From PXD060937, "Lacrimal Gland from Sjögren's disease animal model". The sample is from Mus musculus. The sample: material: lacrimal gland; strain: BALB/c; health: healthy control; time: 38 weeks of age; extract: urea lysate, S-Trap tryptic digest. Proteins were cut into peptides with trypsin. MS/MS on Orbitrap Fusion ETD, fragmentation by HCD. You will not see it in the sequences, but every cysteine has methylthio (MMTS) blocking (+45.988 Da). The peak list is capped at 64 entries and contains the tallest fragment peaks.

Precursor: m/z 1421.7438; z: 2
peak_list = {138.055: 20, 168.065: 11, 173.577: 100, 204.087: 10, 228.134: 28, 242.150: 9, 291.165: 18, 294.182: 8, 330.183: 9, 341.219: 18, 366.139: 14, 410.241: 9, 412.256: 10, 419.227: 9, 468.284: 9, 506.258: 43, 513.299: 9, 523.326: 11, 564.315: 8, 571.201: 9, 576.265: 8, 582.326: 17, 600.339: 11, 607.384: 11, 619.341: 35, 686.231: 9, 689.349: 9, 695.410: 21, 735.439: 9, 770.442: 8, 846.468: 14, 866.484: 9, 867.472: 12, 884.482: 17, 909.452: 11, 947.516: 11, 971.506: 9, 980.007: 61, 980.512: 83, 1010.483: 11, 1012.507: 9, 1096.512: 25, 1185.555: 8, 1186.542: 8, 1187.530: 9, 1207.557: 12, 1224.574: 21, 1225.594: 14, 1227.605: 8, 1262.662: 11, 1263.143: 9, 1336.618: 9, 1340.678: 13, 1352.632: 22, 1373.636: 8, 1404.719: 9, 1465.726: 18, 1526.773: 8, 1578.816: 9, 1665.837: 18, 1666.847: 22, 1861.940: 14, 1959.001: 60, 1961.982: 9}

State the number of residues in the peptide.
Residue count: 27.

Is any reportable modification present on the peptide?
Negative.

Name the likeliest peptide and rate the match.
VQLATSIGNPPVSLLQQCTNILSQGSK
Certainty: 99%

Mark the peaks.
b2 228.134 | int(QL) 242.150 | y3 291.165 | int(PPV) 294.182 | b3 341.219 | b4 412.256 | y4 419.227 | y5 506.258 | b5 513.299 | b6-18 582.326 | b6 600.339 | int(PPVSLL) 607.384 | y6 619.341 | b7-18 695.410 | b8 770.442 | y8 846.468 | b9-18 866.484 | b9 884.482 | y9 947.516 | y18-17^2 971.506 | y18^2 980.007 | y18^2 13C 980.512 | y10 1096.512 | y11-17 1207.557 | y11 1224.574 | y12 1352.632 | y13 1465.726 | y14 1578.816 | y15 1665.837 | y15 13C 1666.847 | y17 1861.940 | y18 1959.001